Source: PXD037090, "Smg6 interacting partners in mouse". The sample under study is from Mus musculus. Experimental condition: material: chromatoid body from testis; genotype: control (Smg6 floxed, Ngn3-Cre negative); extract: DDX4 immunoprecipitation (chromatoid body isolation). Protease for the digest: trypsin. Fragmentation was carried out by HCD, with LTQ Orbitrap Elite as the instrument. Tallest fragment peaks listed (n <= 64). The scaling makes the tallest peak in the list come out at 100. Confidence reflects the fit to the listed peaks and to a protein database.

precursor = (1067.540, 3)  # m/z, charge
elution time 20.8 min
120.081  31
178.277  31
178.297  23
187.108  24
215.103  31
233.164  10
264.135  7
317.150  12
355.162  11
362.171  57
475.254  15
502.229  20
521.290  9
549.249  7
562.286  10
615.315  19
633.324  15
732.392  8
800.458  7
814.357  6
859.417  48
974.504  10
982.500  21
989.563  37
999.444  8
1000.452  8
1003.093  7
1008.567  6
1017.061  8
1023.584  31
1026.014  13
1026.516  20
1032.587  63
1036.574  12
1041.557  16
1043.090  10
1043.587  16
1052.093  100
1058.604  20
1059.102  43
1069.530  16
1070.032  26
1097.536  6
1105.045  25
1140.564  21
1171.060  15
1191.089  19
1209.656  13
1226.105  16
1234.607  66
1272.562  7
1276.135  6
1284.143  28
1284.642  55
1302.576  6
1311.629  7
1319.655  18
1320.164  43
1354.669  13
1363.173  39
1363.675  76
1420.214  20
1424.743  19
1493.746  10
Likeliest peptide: DVFLSAVSTAASSPGNRN(+0.98)GGTPAPGSPAESLRK selected as M+1
Match probability: 0.85
Calculated mass: 3198.5905 Da
Cleavages seen: 16 of 32
Taxon: Mus musculus
Neutral mass: 3199.598 Da (M+1 peak)
Annotation: 800.46: y7+ | 1041.56: y10+ | 521.29: y10++ | 1209.66: y12+ | 1424.74: y15+ | 982.50: y20++ | 1026.01: y21++ | 1069.53: y22++ | 1105.05: y23++ | 1140.56: y24++ | 1191.09: y25++ | 1234.61: y26++ | 1284.14: y27++ | 1319.66: y28++ | 1363.17: y29++ | 215.10: b2+ | 362.17: b3+ | 475.25: b4+ | 562.29: b5+ | 633.32: b6+ | 732.39: b7+ | 1226.11: y26-NH3++ | 1354.67: y29-NH3++ | 615.32: b6-H2O+ | 187.11: a2+ | 120.08: imm(F) | 1026.52: y21++ M+1 | 1070.03: y22++ M+1 | 1284.64: y27++ M+1 | 1320.16: y28++ M+1 | 1363.68: y29++ M+1